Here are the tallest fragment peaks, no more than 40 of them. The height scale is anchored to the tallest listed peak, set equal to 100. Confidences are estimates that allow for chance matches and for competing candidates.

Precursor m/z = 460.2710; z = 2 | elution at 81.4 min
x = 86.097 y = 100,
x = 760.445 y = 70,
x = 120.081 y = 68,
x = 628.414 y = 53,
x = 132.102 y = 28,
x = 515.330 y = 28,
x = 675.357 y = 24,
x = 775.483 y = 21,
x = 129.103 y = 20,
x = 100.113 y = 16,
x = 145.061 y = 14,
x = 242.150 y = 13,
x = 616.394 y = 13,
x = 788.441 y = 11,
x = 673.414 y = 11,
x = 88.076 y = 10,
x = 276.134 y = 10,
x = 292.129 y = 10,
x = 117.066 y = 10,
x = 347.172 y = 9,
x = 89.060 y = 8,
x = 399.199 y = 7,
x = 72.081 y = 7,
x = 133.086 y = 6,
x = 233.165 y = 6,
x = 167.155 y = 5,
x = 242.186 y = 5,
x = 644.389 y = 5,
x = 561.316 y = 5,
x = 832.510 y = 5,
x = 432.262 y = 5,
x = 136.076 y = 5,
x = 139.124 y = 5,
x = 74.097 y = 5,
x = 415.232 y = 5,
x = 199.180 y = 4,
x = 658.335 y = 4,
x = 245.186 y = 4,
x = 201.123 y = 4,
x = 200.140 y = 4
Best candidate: SGFLRNLL, probability 99%
PTMs: none
Molecular formula: C42H70N12O11
Theoretical neutral mass: 918.5287 Da
Protein: Lysine-specific demethylase 3A (KDM3A, Q9Y4C1)
Protein positions: 882-889
Observed mass: 918.527 Da
Assignments:
86.097 imm. L/I
760.445 a7
120.081 imm. F
628.414 y5
132.102 y1
515.330 y4
675.357 b6
775.483 y6
145.061 b2
788.441 b7
292.129 b3
117.066 a2
561.316 b5
832.510 y7
658.335 b6-17
245.186 y2

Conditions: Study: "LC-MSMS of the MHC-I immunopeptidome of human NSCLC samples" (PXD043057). Derived from Homo sapiens. Recorded for this sample: material: lung tumor tissue; clinical group: non-small cell lung carcinoma; extract: MHC class I immunoprecipitation (W6/32), eluted peptides. The peptides were not produced by a protease digestion step. Tandem mass spectra were obtained on orbitrap.